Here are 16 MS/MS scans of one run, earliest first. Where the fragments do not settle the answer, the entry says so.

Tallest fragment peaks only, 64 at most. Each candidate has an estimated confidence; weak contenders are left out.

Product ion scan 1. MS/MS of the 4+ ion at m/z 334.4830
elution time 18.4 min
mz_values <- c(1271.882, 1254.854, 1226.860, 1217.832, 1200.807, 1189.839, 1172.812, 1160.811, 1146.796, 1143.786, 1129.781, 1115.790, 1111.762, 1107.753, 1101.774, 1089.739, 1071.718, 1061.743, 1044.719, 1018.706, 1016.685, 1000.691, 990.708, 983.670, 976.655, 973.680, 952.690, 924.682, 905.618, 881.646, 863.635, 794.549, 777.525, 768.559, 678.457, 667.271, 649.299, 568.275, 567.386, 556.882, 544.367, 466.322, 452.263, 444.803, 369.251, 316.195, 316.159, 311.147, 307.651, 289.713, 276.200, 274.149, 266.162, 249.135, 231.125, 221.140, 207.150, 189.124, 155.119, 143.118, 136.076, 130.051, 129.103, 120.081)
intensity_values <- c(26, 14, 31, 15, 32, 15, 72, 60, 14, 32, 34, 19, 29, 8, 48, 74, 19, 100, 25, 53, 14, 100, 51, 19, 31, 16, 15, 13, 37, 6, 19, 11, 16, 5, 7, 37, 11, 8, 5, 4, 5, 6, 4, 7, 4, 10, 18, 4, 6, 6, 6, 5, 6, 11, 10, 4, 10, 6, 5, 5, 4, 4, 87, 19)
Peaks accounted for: none
Peptide call: unassigned

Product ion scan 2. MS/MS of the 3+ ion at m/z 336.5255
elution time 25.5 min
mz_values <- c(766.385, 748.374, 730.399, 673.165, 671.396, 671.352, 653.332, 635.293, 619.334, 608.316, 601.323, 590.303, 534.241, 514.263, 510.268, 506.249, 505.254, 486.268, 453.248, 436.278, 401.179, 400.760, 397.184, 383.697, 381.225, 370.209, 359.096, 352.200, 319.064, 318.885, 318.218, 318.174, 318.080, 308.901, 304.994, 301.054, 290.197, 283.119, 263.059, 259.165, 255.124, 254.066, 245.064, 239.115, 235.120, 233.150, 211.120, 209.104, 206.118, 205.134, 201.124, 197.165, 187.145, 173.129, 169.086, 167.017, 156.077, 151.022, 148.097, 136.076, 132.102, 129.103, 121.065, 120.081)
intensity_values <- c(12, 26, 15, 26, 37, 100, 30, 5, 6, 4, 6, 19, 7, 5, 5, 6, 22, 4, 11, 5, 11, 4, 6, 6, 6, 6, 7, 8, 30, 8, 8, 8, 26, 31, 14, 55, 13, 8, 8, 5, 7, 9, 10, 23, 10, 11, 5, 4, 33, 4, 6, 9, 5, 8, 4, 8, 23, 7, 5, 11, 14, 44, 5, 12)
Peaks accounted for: 132.102 = y1, 233.150 = y2, 370.209 = y3, 608.316 = y5, 766.385 = y7, 383.697 = y7++, 352.200 = y3-H2O, 453.248 = y4-H2O, 590.303 = y5-H2O, 748.374 = y7-H2O
Peptide call: KLSAHTHTL
Probability: 90%
Error: -1.3 ppm; Explained intensity: 13%; Source protein: Laminin subunit beta-2 (LAMB2, P55268)

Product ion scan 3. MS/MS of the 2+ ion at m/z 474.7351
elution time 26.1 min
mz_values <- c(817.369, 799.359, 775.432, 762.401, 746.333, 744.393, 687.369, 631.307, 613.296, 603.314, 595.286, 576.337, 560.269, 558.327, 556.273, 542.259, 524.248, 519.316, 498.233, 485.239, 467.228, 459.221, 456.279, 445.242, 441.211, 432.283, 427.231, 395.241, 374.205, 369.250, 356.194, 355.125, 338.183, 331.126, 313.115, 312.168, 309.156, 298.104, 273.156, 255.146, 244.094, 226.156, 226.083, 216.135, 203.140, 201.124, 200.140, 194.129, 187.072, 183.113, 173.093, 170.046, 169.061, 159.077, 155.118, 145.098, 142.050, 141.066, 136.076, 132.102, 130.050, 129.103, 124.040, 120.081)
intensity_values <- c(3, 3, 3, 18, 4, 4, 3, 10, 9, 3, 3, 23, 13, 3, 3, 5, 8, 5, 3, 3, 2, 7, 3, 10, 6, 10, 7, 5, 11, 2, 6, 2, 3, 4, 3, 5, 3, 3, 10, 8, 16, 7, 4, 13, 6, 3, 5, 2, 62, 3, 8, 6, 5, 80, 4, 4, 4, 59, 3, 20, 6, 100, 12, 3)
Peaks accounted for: 132.102 = y1, 203.140 = y2, 432.283 = y4, 519.316 = y5, 576.337 = y6, 762.401 = y8, 187.072 = b2, 244.094 = b3, 746.333 = b8, 817.369 = b9, 558.327 = y6-H2O, 687.369 = y7-H2O, 744.393 = y8-H2O, 169.061 = b2-H2O, 226.083 = b3-H2O, 355.125 = b4-H2O, 799.359 = b9-H2O, 159.077 = a2, 145.098 = internal TA-CO, 173.093 = internal TA, 216.135 = internal SK, 255.146 = internal GSK-H2O, 273.156 = internal GSK, 331.126 = internal GEGS, 374.205 = internal GSKT
Peptide call: GEGEGSKTAL
Probability: 99%
Error: -0.4 ppm; Explained intensity: 49%; Source protein: CD276 antigen (CD276, Q5ZPR3)

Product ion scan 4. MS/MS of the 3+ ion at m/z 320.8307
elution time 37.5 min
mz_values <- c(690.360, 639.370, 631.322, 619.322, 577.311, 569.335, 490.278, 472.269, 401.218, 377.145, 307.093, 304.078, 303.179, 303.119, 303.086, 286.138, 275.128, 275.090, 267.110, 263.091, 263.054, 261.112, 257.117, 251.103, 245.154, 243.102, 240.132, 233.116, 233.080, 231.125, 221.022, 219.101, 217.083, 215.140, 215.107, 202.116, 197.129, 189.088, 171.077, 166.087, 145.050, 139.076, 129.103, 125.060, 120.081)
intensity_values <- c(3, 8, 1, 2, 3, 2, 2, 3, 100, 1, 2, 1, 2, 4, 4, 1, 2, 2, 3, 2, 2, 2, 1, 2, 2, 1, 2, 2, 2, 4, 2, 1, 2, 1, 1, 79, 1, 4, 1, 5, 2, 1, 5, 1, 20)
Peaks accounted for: 166.087 = y1, 631.322 = y5, 217.083 = b2, 577.311 = b5-H2O, 189.088 = a2, 120.081 = Imm-F
Peptide call: SEIKHEAF
Probability: 85%
Error: -1.0 ppm; Explained intensity: 12%; Source protein: Serine/threonine-protein kinase SMG1 (SMG1, Q96Q15)

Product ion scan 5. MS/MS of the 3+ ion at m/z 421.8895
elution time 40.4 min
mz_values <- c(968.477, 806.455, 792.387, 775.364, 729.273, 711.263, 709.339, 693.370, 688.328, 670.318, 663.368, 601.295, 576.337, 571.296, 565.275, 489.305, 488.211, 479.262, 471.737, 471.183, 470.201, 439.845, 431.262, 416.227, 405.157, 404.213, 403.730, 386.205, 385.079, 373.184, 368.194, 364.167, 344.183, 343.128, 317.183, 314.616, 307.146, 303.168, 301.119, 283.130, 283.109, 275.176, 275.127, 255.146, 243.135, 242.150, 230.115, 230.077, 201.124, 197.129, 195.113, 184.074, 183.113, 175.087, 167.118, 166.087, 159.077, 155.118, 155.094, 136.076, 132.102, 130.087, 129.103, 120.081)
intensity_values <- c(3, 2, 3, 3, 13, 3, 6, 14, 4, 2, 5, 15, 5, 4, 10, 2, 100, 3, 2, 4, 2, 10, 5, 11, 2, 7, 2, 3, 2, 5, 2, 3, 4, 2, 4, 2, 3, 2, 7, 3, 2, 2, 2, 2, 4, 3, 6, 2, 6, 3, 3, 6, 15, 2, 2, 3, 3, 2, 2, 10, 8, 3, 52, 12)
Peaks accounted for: 132.102 = y1, 489.305 = y4, 576.337 = y5, 663.368 = y6, 373.184 = b3, 488.211 = b4, 601.295 = b5, 688.328 = b6, 775.364 = b7, 242.150 = y2-H2O, 243.135 = y2-NH3, 344.183 = y3-NH3, 470.201 = b4-H2O, 471.183 = b4-NH3, 670.318 = b6-H2O, 303.168 = internal SSK, 317.183 = internal SKT, 404.213 = internal SSKT
Peptide call: RESDLSSKTQL
Probability: 99%
Error: +0.0 ppm; Explained intensity: 40%; Source protein: Kinectin (KTN1, Q86UP2)

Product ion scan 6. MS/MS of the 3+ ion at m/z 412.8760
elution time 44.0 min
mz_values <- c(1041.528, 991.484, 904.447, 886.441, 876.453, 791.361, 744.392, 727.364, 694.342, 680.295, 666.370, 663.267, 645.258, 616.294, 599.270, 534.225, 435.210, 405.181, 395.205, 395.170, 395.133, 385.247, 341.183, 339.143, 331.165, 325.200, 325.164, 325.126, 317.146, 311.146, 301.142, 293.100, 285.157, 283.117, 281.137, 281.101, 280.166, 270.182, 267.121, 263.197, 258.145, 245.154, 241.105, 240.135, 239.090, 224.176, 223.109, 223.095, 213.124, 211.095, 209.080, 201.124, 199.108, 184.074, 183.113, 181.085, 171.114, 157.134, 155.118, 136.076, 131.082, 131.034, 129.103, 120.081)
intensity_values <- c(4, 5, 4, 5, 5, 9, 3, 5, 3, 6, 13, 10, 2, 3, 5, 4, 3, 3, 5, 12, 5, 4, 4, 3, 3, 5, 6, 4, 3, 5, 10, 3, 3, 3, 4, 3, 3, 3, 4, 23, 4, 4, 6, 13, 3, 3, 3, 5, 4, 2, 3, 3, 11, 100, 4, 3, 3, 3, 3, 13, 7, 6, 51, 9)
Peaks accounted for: 258.145 = b2, 405.181 = b3, 534.225 = b4, 663.267 = b5, 791.361 = b6, 904.447 = b7, 991.484 = b8, 240.135 = b2-H2O, 341.183 = b3-CH4SO, 599.270 = b5-CH4SO, 645.258 = b5-H2O, 727.364 = b6-CH4SO, 886.441 = b7-H2O, 1041.528 = b9-CH4SO, 876.453 = a7
Peptide call: KEM[Oxidation]EEKISNL
Probability: 90%
Error: -0.5 ppm; Explained intensity: 17%; Source protein: Ankycorbin (RAI14, Q9P0K7)

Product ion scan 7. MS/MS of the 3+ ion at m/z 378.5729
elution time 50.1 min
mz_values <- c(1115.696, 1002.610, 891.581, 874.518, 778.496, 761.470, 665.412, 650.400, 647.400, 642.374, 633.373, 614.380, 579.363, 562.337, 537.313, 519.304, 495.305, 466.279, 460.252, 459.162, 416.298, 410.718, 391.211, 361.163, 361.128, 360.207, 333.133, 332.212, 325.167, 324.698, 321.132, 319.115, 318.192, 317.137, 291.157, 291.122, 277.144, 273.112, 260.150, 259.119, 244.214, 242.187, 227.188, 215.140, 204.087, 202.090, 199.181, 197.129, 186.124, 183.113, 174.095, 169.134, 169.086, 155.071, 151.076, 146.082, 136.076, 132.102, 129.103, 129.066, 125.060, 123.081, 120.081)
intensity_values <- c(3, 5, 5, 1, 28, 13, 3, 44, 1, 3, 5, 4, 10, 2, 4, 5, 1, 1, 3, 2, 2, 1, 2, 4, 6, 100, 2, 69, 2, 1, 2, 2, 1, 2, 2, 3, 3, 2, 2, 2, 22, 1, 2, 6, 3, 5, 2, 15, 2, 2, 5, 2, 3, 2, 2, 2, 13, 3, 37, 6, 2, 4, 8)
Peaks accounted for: 132.102 = y1, 416.298 = y3, 579.363 = y4, 650.400 = y5, 778.496 = y6, 891.581 = y7, 874.518 = b7, 1002.610 = b8, 242.187 = y2-H2O, 562.337 = y4-NH3, 633.373 = y5-NH3, 761.470 = y6-NH3, 215.140 = a2, 391.211 = internal AYR, 519.304 = internal KAYR, 136.076 = Imm-Y
Peptide call: EIIKAYRKL
Probability: 99%
Error: +0.0 ppm; Explained intensity: 28%; Source protein: DnaJ homolog subfamily C member 3 (DNAJC3, Q13217)

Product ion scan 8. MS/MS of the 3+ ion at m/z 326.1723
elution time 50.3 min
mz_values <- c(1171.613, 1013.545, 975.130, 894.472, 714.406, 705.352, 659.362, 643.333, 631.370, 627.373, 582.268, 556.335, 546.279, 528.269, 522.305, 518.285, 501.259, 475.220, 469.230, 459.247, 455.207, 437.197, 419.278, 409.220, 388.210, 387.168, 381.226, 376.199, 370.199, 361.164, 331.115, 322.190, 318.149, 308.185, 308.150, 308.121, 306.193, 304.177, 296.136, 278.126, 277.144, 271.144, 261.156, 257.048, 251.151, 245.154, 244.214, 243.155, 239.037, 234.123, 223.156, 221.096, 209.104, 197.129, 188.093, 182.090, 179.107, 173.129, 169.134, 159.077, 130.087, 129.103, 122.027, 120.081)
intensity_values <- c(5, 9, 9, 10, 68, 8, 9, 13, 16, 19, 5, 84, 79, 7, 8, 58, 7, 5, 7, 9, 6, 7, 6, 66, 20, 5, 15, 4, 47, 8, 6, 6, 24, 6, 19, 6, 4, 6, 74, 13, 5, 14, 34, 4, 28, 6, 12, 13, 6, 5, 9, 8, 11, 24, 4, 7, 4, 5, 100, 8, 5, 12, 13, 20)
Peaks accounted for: 122.027 = y1, 221.096 = y2, 318.149 = y3, 455.207 = y4, 705.352 = y6, 409.220 = b4, 522.305 = b5, 659.362 = b6, 437.197 = y4-H2O, 173.129 = a2, 381.226 = a4, 631.370 = a6
Peptide call: ISAHIHPVC
Probability: 90%
Error: -1.0 ppm; Explained intensity: 16%; Source protein: Retinoblastoma-binding protein 5 (RBBP5, Q15291)

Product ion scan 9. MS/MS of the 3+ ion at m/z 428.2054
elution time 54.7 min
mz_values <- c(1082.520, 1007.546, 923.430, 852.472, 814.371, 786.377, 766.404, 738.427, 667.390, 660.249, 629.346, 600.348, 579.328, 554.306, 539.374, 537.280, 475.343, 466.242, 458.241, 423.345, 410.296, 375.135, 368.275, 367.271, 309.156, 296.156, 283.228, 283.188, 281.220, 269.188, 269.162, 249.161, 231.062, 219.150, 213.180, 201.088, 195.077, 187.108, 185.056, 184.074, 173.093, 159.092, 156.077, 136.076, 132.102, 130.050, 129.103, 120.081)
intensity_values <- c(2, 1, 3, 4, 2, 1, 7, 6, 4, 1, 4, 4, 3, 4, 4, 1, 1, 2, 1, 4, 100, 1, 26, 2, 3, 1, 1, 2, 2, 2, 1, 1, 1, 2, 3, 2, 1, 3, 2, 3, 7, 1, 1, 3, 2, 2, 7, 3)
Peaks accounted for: 132.102 = y1, 269.162 = y2, 554.306 = y4, 667.390 = y5, 738.427 = y6, 852.472 = y7, 1082.520 = y9, 201.088 = b2, 537.280 = y4-NH3, 173.093 = a2
Peptide call: AEDDNAIREHL
Probability: 90%
Error: -0.4 ppm; Explained intensity: 13%; Source protein: Nuclear pore complex protein Nup107 (NUP107, P57740)

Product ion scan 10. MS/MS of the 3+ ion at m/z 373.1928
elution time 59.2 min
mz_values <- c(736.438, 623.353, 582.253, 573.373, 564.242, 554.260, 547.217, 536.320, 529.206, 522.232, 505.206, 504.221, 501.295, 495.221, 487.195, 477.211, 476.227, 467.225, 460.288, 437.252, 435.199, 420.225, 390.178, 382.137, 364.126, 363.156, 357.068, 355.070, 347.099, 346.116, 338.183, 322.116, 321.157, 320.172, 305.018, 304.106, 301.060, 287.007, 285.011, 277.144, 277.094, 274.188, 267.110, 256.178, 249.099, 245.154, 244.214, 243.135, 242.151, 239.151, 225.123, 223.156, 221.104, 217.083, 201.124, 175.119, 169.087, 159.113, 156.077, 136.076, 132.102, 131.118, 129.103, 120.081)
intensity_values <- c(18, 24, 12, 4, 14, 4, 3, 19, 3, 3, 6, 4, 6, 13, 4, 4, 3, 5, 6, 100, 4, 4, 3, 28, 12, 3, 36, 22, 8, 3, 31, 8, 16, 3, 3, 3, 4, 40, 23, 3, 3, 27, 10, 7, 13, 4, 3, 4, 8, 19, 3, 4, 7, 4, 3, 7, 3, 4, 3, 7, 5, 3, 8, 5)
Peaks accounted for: 338.183 = y2, 437.252 = y3, 536.320 = y4, 623.353 = y5, 736.438 = y6, 382.137 = b3, 495.221 = b4, 582.253 = b5, 320.172 = y2-H2O, 321.157 = y2-NH3, 420.225 = y3-NH3, 364.126 = b3-H2O, 477.211 = b4-H2O, 564.242 = b5-H2O, 217.083 = a2, 467.225 = a4, 554.260 = a5, 201.124 = internal LS, 249.099 = internal EH-H2O, 256.178 = internal VR, 267.110 = internal EH, 136.076 = Imm-Y
Peptide call: DEHLSVVRY
Probability: 99%
Error: +0.2 ppm; Explained intensity: 52%; Source protein: Cytosolic Fe-S cluster assembly factor NUBP1 (NUBP1, P53384)

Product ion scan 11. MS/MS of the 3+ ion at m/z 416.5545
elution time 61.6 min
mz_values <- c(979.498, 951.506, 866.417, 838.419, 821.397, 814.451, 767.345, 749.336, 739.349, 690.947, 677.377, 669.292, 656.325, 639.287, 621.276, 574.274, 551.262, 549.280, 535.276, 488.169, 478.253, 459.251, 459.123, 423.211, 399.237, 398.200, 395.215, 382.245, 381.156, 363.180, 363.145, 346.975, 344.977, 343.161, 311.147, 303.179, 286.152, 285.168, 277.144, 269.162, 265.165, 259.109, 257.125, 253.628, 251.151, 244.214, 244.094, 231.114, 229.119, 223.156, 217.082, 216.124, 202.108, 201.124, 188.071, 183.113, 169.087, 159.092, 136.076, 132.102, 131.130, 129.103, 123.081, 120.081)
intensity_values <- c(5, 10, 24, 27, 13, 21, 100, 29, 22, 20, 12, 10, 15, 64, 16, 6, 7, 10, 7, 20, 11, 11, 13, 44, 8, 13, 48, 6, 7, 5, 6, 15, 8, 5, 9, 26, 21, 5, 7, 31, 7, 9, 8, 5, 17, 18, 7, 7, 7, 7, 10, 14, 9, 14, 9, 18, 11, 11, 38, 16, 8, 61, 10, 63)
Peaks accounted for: 132.102 = y1, 269.162 = y2, 382.245 = y3, 286.152 = b2, 423.211 = b3, 639.287 = b5, 767.345 = b6, 866.417 = b7, 979.498 = b8, 251.151 = y2-H2O, 253.628 = b4-H2O++, 621.276 = b5-H2O, 749.336 = b6-H2O, 395.215 = a3, 739.349 = a6, 838.419 = a7, 951.506 = a8, 343.161 = internal DQV
Peptide call: REHTDQVLHL
Probability: 99%
Error: -0.1 ppm; Explained intensity: 44%; Source protein: F-box/WD repeat-containing protein 5 (FBXW5, Q969U6)

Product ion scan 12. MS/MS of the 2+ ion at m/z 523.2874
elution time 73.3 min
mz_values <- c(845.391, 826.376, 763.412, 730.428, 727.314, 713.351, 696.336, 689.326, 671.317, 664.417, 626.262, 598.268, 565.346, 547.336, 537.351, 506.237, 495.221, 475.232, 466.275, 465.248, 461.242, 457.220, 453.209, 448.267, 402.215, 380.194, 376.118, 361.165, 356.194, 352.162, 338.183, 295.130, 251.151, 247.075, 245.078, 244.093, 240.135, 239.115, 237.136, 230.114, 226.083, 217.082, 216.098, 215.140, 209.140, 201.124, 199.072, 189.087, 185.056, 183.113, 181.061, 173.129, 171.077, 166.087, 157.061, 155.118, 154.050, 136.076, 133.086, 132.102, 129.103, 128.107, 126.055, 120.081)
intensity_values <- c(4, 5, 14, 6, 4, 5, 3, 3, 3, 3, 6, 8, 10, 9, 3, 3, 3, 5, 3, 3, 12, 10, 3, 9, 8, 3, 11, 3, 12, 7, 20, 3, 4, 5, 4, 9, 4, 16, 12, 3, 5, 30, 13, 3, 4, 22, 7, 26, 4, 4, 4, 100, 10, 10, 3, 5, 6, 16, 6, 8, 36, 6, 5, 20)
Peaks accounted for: 166.087 = y1, 402.215 = y3, 730.428 = y6, 217.082 = b2, 199.072 = b2-H2O, 763.412 = b7-H2O, 189.087 = a2, 120.081 = Imm-F
Peptide call: SEVSLKHVF
Probability: 55%

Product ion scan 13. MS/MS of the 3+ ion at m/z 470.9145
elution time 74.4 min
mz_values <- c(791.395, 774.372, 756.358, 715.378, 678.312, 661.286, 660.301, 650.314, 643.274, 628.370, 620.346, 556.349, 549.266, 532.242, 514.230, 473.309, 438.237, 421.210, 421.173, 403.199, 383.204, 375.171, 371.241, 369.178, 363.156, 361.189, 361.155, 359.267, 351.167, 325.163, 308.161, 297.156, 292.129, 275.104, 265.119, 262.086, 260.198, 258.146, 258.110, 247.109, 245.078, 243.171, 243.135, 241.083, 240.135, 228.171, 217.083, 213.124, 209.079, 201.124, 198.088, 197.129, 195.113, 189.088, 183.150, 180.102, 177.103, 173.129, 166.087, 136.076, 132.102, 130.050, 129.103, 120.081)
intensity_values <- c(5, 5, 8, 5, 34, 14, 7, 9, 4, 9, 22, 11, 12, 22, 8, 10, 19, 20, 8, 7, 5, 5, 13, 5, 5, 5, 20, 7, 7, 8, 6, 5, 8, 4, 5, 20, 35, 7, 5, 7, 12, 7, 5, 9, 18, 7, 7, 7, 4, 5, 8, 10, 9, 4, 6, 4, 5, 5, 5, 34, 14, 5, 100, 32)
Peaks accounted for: 132.102 = y1, 260.198 = y2, 359.267 = y3, 473.309 = y4, 620.346 = y5, 258.146 = b2, 421.210 = b3, 549.266 = b4, 678.312 = b5, 791.395 = b6, 243.171 = y2-NH3, 556.349 = y5-CH4SO, 240.135 = b2-H2O, 403.199 = b3-H2O, 532.242 = b4-NH3, 660.301 = b5-H2O, 661.286 = b5-NH3, 774.372 = b6-NH3, 650.314 = a5, 361.155 = internal M[Oxidation]NV, 375.171 = internal LM[Oxidation]N, 421.173 = internal EYQ, 136.076 = Imm-Y
Peptide call: KEYQELM[Oxidation]NVKL
Probability: 99%
Error: -0.6 ppm; Explained intensity: 44%

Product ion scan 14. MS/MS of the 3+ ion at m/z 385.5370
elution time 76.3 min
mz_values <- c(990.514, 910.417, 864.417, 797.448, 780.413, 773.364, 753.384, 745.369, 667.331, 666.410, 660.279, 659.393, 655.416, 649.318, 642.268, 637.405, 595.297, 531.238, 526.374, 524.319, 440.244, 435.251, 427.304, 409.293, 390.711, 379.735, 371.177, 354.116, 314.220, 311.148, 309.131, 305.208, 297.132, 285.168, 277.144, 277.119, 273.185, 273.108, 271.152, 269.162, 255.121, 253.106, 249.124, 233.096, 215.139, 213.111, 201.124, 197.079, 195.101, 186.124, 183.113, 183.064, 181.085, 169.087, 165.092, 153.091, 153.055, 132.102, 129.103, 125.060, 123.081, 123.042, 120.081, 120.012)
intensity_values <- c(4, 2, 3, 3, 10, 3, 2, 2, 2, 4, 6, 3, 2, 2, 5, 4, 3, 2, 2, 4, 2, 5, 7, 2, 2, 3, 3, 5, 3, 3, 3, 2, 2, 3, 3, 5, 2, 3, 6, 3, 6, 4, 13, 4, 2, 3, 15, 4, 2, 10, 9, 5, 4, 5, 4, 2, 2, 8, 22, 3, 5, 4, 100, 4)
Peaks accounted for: 132.102 = y1, 269.162 = y2, 666.410 = y5, 797.448 = y6, 773.364 = b6, 390.711 = y6-NH3++, 215.139 = a2, 745.369 = a6
Peptide call: IEDMQRIHL
Probability: 90%
Error: -1.9 ppm; Explained intensity: 8%; Source protein: Dedicator of cytokinesis protein 2 (DOCK2, Q92608)

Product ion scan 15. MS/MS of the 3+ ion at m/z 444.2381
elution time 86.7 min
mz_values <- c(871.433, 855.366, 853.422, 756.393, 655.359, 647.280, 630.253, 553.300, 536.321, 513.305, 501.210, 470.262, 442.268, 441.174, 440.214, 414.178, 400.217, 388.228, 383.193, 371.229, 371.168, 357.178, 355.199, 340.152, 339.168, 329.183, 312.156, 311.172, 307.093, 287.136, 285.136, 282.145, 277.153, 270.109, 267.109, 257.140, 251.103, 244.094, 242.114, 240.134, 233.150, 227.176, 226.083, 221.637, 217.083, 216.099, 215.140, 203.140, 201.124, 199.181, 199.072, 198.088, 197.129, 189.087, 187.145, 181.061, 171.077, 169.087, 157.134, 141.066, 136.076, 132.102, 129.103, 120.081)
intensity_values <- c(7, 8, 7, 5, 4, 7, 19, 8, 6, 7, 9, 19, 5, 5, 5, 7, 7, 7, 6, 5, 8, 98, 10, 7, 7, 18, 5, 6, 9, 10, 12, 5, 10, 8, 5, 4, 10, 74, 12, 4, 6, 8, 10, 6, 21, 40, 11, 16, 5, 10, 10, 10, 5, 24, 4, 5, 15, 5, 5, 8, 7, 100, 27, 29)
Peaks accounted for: 132.102 = y1, 233.150 = y2, 217.083 = b2, 501.210 = b4, 630.253 = b5, 871.433 = b7, 215.140 = y2-H2O, 329.183 = y3-H2O, 442.268 = y4-H2O, 199.072 = b2-H2O, 371.168 = b6-NH3++, 853.422 = b7-H2O, 189.087 = a2, 371.229 = internal EKL, 414.178 = internal EFH, 120.081 = Imm-F
Peptide call: SEFHEKLLNTL
Probability: 99%
Error: -0.3 ppm; Explained intensity: 33%; Source protein: Dual E2 ubiquitin-conjugating enzyme/E3 ubiquitin-protein ligase BIRC6 (BIRC6, Q9NR09)

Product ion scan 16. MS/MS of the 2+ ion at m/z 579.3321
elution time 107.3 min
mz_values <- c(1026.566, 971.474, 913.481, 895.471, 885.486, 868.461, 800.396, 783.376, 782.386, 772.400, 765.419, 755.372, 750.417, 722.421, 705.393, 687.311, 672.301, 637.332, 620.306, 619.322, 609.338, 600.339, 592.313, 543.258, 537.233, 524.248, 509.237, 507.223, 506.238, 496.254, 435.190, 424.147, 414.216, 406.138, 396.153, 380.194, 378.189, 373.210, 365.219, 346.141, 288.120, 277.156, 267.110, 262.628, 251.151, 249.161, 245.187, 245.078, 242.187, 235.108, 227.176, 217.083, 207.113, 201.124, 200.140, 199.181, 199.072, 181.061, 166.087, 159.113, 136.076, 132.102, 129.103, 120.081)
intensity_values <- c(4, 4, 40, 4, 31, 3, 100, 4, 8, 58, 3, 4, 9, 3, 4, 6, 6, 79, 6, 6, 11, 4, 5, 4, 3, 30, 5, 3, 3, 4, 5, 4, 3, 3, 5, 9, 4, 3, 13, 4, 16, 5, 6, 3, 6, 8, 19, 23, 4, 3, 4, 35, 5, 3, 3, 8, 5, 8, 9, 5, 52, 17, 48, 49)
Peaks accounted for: 132.102 = y1, 245.187 = y2, 524.248 = b4, 262.628 = b4++, 637.332 = b5, 800.396 = b6, 913.481 = b7, 1026.566 = b8, 227.176 = y2-H2O, 506.238 = b4-H2O, 507.223 = b4-NH3, 619.322 = b5-H2O, 620.306 = b5-NH3, 782.386 = b6-H2O, 783.376 = b6-NH3, 895.471 = b7-H2O, 496.254 = a4, 609.338 = a5, 772.400 = a6, 885.486 = a7, 249.161 = internal LY-CO, 251.151 = internal HL, 267.110 = internal EH, 277.156 = internal LY, 380.194 = internal EHL, 396.153 = internal EEH, 414.216 = internal HLY, 509.237 = internal EEHL, 543.258 = internal EHLY, 136.076 = Imm-Y
Peptide call: KEEHLYILI
Probability: 99%
Error: +0.4 ppm; Explained intensity: 63%; Source protein: Melanoma-associated antigen D1 (MAGED1, Q9Y5V3)

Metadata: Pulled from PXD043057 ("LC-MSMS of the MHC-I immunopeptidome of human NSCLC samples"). Species of origin: Homo sapiens. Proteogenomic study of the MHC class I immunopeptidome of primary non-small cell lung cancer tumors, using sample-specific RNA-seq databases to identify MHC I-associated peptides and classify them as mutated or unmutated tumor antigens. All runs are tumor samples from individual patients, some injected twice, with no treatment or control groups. The sample: material: lung tumor tissue; clinical group: non-small cell lung carcinoma; extract: MHC class I immunoprecipitation (W6/32), eluted peptides. Take into account that no protease digestion was applied to these peptides. MS instrument: orbitrap.